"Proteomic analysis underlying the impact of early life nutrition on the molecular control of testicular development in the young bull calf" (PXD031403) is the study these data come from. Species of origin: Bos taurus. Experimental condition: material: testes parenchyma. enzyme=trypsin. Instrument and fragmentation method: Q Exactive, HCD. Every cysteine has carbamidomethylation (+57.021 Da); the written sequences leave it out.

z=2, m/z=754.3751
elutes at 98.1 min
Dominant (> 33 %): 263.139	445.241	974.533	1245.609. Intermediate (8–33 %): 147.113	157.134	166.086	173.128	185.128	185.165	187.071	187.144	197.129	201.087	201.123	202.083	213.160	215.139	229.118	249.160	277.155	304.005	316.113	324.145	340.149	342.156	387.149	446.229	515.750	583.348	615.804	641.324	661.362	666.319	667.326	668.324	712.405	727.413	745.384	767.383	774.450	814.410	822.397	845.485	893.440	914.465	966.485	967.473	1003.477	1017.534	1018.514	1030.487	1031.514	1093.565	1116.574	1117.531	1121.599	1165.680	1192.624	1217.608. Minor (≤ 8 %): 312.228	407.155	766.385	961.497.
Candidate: ADEAFEALRIEPF
Match confidence: 99%
Elemental formula: C69H102N16O22
Calculated mass: 1506.7355 Da
Share of listed intensity explained: 44%
Bonds covered: 11 of 12
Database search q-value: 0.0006
Observed mass: 1506.736 Da
Cleavage: one end was not made by the enzyme
Residues whose order the peaks leave open: A1-D2
Identified fragments: 166.09 -> y1, 263.14 -> y2, 661.36 -> y5, 774.45 -> y6, 845.49 -> y7, 974.53 -> y8, 1121.60 -> y9, 1192.62 -> y10, 187.07 -> b2, 316.11 -> b3, 387.15 -> b4, 1003.48 -> b9, 1116.57 -> b10, 1245.61 -> b11, 1217.61 -> a11, 157.13 -> int. AL-CO, 185.13 -> int. AL, 201.09 -> int. EA